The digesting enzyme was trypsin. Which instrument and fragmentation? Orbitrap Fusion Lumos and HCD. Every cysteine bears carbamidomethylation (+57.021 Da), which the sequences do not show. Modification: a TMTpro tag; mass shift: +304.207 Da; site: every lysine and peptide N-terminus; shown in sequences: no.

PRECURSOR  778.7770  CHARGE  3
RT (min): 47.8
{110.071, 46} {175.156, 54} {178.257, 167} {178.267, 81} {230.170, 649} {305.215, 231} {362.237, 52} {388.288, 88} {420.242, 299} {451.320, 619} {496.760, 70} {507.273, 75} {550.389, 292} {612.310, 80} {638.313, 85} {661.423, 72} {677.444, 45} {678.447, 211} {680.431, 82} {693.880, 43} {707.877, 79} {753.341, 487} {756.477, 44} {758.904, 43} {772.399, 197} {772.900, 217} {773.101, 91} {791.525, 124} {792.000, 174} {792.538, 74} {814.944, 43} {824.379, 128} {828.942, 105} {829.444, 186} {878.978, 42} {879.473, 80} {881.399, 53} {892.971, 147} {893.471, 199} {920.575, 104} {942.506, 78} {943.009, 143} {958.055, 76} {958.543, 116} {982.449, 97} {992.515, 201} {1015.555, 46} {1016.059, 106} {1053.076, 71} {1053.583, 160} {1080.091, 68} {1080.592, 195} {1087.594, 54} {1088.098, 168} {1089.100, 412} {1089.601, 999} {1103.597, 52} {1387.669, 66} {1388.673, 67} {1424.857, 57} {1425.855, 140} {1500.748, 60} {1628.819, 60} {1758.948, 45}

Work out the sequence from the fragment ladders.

From precursor m/z 778.7770 and charge 3+, the neutral mass comes to 2333.309 Da.

y ladder as read from the C-terminus, with water plus a proton (19.018) as the base:
y1 451.320: +432.302 = K(+304.21)
y2 550.389: +99.069 = V
y3 678.447: +128.058 = Q
y4 791.525: +113.078 = L/I
y5 920.575: +129.050 = E
From: last y ion; to: whole peptide (MH+); difference: 1413.74 = an unread stretch

Series: b; read from: N-terminus; start: a proton (1.007):
b1 420.242: +419.235 = D with the terminal +304.21
b2 507.273: +87.031 = S
b3 638.313: +131.040 = M
b4 753.341: +115.028 = D
b5 824.379: +71.038 = A
b6 881.399: +57.020 = G
b7 982.449: +101.050 = T

Given the precursor mass, the b ion at 982.449 and the y ion at 920.575 break bonds that are 432.30 apart: K(+304.21)

DSMDAGTKELQVK, calculated mass 2333.308 Da, is the peptide that was matched. The ladders do not distinguish L from I.

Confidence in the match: 0.99
Matched peaks:
ion	m/z
y1	451.320
b4	753.341
b1	420.242
y2	550.389
whole tag	305.215
b9²⁺ M+1	772.900
y3	678.447
b11²⁺ M+1	893.471
b9²⁺	772.399
b10²⁺ M+1	829.444
b11²⁺	892.971
b12²⁺ M+1	943.009
b5	824.379
y4	791.525
b10²⁺	828.942
y5	920.575
b7	982.449
parent-NH3³⁺	773.101
b3	638.313
b8²⁺	707.877
b12²⁺	942.506
b2	507.273
y3-NH3	661.423
b6	881.399